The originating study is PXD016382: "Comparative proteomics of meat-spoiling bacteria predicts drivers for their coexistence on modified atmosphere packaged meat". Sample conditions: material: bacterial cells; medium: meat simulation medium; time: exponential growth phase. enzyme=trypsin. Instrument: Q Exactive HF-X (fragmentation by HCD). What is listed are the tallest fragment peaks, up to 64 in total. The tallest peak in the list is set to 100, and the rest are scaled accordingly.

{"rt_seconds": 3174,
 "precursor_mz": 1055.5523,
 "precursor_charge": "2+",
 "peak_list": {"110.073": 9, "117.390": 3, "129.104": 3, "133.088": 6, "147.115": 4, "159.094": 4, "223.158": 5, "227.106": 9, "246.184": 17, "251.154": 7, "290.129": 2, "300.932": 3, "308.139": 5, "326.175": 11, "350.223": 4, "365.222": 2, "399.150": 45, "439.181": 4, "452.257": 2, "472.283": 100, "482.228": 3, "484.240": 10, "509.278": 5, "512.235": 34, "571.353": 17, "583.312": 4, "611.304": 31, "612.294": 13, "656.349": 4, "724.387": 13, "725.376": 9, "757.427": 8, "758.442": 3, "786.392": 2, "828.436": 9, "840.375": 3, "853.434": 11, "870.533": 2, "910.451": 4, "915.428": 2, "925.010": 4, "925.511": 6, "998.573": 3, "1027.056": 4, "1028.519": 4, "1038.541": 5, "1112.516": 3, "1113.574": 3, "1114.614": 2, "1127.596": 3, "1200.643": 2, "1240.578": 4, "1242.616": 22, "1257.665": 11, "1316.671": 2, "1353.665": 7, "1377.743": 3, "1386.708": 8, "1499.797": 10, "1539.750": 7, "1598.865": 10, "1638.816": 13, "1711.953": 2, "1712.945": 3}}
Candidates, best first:
1) TC[Carbamidomethyl]HIVLEGSDQLWVPEVK	99%
Mods: carbamidomethylation on C2; Precursor mass error: +15.9 ppm; Backbone bonds with an ion: 14 of 17; Species: Carnobacterium maltaromaticum; Precursor neutral mass: 2109.090 Da
Explained peaks: 110.073 [imm H] | 129.104 [y(1)-H2O+] | 147.115 [y(1)+] | 159.094 [imm W] | 223.158 [internal-HI-CO] | 227.106 [internal-PE] | 246.184 [y(2)+] | 251.154 [internal-HI] | 326.175 [internal-VPE] | 350.223 [internal-HIV] | 399.150 [b(3)+] | 472.283 [y(4)+] | 484.240 [a(4)+] | 512.235 [b(4)+] | 571.353 [y(5)+] | 583.312 [a(5)+] | 611.304 [b(5)+] | 724.387 [b(6)+] | 757.427 [y(6)+] | 853.434 [b(7)+] | 910.451 [b(8)+] | 925.010 [y(16)++] | 925.511 [y(16)++ M+1] | 998.573 [y(8)+] | 1112.516 [b(10)+] | 1200.643 [y(10)+] | 1240.578 [b(11)+] | 1257.665 [y(11)+] | 1353.665 [b(12)+] | 1386.708 [y(12)+] | 1499.797 [y(13)+] | 1539.750 [b(13)+] | 1598.865 [y(14)+] | 1638.816 [b(14)+] | 1711.953 [y(15)+] | 1712.945 [y(15)+ M+1]